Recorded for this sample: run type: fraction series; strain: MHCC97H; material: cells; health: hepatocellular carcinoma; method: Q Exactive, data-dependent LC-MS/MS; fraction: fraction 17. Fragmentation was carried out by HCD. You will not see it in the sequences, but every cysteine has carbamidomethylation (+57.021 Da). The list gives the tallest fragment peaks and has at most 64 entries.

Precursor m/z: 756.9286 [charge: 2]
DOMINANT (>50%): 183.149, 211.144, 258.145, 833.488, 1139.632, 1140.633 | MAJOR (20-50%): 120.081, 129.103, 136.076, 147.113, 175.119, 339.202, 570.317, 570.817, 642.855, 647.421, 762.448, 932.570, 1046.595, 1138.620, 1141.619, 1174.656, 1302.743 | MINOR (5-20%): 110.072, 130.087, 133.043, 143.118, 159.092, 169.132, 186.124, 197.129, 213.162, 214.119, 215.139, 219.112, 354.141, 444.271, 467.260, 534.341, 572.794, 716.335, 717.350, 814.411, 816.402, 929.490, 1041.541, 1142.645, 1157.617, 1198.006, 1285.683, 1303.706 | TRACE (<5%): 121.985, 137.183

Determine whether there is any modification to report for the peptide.
The answer is no.

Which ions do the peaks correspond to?
a2 at 183.15 | y7 at 833.49 | b2 at 211.14 | y9 at 1046.60 | y10 at 1174.66 | b3 at 339.20 | y1 at 175.12 | F immonium at 120.08 | y5 at 647.42 | y11-H2O²⁺ at 642.86 | y6 at 762.45 | y11-NH3 at 1285.68 | y4 at 534.34 | y10-NH3 at 1157.62 | int(NV-CO) at 186.12 | b4 at 467.26 | int(NV) at 214.12

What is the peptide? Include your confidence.
PIQQNVADILFVR (prob. 0.99)